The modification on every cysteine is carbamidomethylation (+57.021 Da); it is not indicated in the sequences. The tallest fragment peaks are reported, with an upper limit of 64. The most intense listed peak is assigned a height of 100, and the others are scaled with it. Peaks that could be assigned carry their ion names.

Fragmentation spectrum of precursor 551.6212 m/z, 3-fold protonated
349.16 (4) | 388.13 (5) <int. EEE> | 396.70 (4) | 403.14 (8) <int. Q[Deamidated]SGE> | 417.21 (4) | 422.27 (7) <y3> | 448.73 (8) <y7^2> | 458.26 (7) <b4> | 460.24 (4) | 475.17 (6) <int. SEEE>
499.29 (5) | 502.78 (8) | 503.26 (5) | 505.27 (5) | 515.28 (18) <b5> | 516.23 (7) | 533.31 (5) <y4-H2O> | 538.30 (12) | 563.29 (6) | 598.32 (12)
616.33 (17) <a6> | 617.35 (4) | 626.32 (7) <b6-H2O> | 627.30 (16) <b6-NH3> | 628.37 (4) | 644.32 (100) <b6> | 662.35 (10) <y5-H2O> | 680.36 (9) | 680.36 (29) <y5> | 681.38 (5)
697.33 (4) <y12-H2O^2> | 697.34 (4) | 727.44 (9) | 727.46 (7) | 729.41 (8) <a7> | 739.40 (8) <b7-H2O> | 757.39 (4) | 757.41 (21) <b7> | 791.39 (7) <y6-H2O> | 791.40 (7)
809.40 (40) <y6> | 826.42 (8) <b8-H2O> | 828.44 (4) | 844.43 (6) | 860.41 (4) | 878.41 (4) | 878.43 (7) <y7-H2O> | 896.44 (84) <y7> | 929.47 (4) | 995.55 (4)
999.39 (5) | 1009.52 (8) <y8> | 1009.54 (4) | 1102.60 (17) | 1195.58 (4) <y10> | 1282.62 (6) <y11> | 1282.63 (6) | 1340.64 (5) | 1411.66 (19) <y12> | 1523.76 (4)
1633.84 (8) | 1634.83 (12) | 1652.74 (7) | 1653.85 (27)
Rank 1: KIQ[Deamidated]SGEISEEEFKK (confident, 98%)
PTMs: deamidation on Q3
Monoisotopic mass: 1651.8305 Da
Intensity explained: 65%
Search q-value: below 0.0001
Residues whose order the peaks leave open: K1-I2, F12-K14

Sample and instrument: The sample was sourced from Chryseobacterium nematophagum. Sample details: material: culture supernatant (secreted proteins); genotype: wild type; time: overnight culture; extract: TCA precipitation. Protein digestion was performed with trypsin. Data acquired on timsTOF HT.